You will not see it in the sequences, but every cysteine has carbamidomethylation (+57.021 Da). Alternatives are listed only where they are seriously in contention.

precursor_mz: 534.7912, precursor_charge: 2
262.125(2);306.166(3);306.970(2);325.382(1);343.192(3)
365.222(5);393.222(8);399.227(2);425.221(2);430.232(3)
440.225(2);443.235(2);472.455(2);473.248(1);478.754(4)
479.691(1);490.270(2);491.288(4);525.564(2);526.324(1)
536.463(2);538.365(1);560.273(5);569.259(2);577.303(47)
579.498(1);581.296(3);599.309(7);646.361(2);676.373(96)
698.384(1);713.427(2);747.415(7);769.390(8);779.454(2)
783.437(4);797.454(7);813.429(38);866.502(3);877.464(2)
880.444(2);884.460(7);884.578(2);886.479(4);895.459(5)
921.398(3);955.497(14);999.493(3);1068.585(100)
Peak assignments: 490.270: y4, 577.303: y5 +S, 813.429: y7 +HV, 884.460: y8 +A, 955.497: y9 +A, 393.222: b4, 676.373: b7 +VSP, 747.415: b8 +A, 473.248: y4-NH3, 560.273: y5-NH3, 1068.585: prec
Plausible peptides:
  LAAHVSPAFR: firm
Calculated monoisotopic mass: 1067.5876 Da
Bonds covered: 8 of 9
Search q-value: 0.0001
Organism: Periconia digitata
Measured neutral mass: 1067.568 Da
Cleavage: one end was not made by the enzyme
Order taken from the database: F9-R10

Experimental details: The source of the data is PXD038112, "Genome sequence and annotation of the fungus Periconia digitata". Material from Periconia digitata was analysed. The sample: strain: Y3 (CNCM I-4278); material: mycelium. enzyme=trypsin. Instrument = timsTOF Pro.